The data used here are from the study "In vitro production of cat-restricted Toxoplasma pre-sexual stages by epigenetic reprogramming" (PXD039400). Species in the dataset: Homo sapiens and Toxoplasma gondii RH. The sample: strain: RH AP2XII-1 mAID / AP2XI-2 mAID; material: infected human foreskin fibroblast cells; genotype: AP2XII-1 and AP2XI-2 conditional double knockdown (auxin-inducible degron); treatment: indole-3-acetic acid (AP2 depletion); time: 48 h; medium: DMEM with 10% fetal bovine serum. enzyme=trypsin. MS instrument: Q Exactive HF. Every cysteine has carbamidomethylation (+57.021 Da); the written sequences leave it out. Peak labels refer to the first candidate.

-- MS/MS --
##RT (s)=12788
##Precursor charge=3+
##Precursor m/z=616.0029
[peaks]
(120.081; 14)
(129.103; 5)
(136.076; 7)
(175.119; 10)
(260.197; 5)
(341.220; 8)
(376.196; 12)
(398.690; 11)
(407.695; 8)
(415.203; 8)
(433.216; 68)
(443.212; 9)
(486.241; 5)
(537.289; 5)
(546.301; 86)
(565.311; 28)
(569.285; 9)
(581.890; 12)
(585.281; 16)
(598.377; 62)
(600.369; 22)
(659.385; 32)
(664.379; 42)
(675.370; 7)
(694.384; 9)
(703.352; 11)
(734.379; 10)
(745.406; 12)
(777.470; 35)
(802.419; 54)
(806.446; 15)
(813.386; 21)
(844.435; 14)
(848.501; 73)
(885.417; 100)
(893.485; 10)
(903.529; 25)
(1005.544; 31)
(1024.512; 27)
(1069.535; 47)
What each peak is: 175.119 [y1]; 565.311 [y5]; 664.379 [y6]; 777.470 [y7]; 848.501 [y8]; 585.281 [b5]; 407.695 [b7 2+]; 885.417 [b8]; 443.212 [b8 2+]; 1069.535 [b10]; 376.196 [y3-NH3]; 398.690 [b7-H2O 2+]; 120.081 [immonium F]
Likeliest peptide: NRQDATQAIAIVTAFAR
P(correct): 0.99
Modifications: none | Error: +0.6 ppm | Bond coverage: 8 of 16 | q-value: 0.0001 | From protein: Putative transmembrane protein (BN1205_054570, V4ZBY1) | Residues: 990-1006 | Protein's organism: Toxoplasma gondii | Precursor neutral mass: 1844.987 Da